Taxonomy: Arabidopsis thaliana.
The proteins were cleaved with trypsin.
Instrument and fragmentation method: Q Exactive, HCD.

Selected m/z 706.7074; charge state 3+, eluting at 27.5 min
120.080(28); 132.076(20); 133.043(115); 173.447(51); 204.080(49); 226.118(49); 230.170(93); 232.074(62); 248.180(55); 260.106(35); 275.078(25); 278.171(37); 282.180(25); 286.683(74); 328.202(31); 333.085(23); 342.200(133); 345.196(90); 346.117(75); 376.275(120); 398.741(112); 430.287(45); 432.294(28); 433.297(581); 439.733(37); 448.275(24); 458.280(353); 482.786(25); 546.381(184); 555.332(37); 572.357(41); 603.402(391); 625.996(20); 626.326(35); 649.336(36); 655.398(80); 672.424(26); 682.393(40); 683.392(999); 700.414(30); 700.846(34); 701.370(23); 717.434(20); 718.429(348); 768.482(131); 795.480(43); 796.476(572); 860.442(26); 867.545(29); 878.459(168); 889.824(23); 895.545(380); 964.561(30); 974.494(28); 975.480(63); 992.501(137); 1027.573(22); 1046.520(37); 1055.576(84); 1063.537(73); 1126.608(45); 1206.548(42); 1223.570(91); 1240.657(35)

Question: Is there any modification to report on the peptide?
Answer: Yes; a TMT 6/10/11-plex tag on the N-terminus, carbamidomethylation on C7, carbamidomethylation on C10, deamidation on N11 and a TMT 6/10/11-plex tag on K15.

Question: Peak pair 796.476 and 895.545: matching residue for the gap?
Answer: A gap of 99.069 fits valine (V), residue mass 99.068.

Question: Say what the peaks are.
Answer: 133.043 (C(cam) immonium); 204.080 (C(cam)A-28 internal); 226.118 (PQ internal); 230.170 (tag ion); 232.074 (C(cam)A internal); 260.106 (VC(cam) internal); 275.078 (NC(cam) internal); 333.085 (C(cam)N(deam)G internal); 345.196 (b1); 346.117 (C(cam)AN internal); 376.275 (y1); 430.287 (a2); 433.297 (y2); 439.733 (y6^2); 458.280 (b2); 546.381 (y3); 555.332 (b3); 603.402 (y4); 655.398 (a4); 683.392 (b4); 718.429 (y5); 768.482 (a5); 796.476 (b5); 867.545 (a6); 878.459 (y6); 895.545 (b6); 975.480 (y7-17); 992.501 (y7); 1046.520 (y8-17); 1055.576 (b7); 1063.537 (y8); 1126.608 (b8); 1206.548 (y9-17); 1223.570 (y9); 1240.657 (b9)

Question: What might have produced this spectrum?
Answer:
1. (tmt)-DLPQIVC(cam)ANC(cam)N(deam)GLGK(tmt) [99%]